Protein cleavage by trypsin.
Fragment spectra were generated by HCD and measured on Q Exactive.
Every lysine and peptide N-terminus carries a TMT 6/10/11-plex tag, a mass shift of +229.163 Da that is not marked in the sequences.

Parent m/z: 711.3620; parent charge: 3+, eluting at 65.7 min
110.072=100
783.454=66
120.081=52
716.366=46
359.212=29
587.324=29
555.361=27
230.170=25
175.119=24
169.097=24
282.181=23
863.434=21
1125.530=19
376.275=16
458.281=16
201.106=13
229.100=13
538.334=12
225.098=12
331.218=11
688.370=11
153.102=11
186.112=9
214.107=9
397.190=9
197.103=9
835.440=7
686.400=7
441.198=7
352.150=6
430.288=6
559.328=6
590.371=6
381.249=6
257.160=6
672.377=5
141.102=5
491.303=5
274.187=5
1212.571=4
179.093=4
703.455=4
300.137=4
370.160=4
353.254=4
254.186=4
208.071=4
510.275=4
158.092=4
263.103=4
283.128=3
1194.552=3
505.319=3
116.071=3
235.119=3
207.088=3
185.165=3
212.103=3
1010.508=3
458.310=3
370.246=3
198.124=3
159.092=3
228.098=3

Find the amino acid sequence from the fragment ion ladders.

The precursor has m/z 711.3620 and charge 3+, which gives a neutral mass of 2131.064 Da.

y series, read from the C-terminus, starting from water plus a proton (19.018):
y1 175.119: +156.101 = R
y2 274.187: +99.068 = V
y4 458.310: +184.123 = a gap (could be A + L/I, in either order)
y5 555.361: +97.051 = P
y6 686.400: +131.039 = M
y7 783.454: +97.054 = P
Step from the last y ion to MH+: 1348.62 = unidentified residues

b series from the N-terminal end, starting value H+ (1.007):
b1 359.212: +358.205 = E with the terminal +229.16
b2 458.281: +99.069 = V
b3 587.324: +129.043 = E
b4 716.366: +129.042 = E
b5 863.434: +147.068 = F
b6 1010.508: +147.074 = F
b7 1125.530: +115.022 = D
b8 1212.571: +87.041 = S

From b 1212.571, y 783.454 and the neutral mass: 137.05 = H

These singly charged ions give only part of the sequence: EVEEFFDSHPMP<184.123>VR.

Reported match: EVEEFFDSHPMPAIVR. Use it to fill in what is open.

184.123: AI, 184.121 by calculation
Peptide mass: 2131.061 Da (calculated).

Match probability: 99%
Explained peaks:
mz,ion
110.072,imm(H)
120.081,imm(F)
141.102,int(PA-CO)
158.092,y1-NH3
169.097,int(PA)
175.119,y1
197.103,int(SH-CO)
201.106,int(PM-CO)
207.088,int(SH-H2O)
225.098,int(SH)
229.100,int(PM)
230.170,cleaved tag
235.119,int(HP)
257.160,y2-NH3
263.103,int(FD)
274.187,y2
282.181,int(PAI)
300.137,int(MPA)
331.218,a1
359.212,b1
370.246,y3-NH3
381.249,int(PAIV)
397.190,int(PMPA)
430.288,a2
458.281,b2
458.310,y4
510.275,int(PMPAI)
538.334,y5-NH3
555.361,y5
559.328,a3
587.324,b3
686.400,y6
688.370,a4
716.366,b4
783.454,y7
835.440,a5
863.434,b5
1010.508,b6
1125.530,b7
1194.552,b8-H2O
1212.571,b8